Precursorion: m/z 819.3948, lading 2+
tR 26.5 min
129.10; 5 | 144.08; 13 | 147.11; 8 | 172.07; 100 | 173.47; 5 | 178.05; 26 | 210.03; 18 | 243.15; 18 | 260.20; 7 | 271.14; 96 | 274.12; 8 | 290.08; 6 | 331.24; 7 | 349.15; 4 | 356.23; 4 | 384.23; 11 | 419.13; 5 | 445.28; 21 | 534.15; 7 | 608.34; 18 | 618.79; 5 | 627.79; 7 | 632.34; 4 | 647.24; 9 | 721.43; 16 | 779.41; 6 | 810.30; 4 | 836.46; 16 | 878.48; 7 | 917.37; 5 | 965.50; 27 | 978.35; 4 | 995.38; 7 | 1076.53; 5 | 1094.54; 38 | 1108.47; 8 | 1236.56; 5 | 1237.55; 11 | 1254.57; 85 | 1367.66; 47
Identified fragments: 129.10 = y(1)-H2O, 144.08 = a(2), 147.11 = y(1), 172.07 = b(2), 243.15 = a(3), 260.20 = y(2), 271.14 = b(3), 274.12 = int. IC[+57.0215], 290.08 = int. C[+57.0215]E, 331.24 = y(3), 349.15 = int. YNA, 356.23 = a(4), 384.23 = b(4), 419.13 = int. C[+57.0215]EE, 445.28 = y(4), 534.15 = int. C[+57.0215]EED, 608.34 = y(5), 618.79 = y(10)-H2O^2+, 627.79 = y(10)^2+, 721.43 = y(6), 836.46 = y(7), 917.37 = b(8), 965.50 = y(8), 1076.53 = y(9)-H2O, 1094.54 = y(9), 1236.56 = y(10)-H2O, 1237.55 = y(10)-NH3, 1254.57 = y(10), 1367.66 = y(11)
Top candidate: [+57.0215]-GGVIC[+57.0215]EEDLYNAIK (prob. 75%)
Measured neutral mass: 1636.775 Da

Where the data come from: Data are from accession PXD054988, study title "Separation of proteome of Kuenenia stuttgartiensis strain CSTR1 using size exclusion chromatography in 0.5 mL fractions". Sample organism: Candidatus Kuenenia stuttgartensis. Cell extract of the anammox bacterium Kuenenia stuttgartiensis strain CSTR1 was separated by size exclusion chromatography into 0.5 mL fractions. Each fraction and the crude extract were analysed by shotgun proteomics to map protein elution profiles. Proteins were proteolysed with trypsin. Spectra from Orbitrap Fusion, fragmentation method HCD.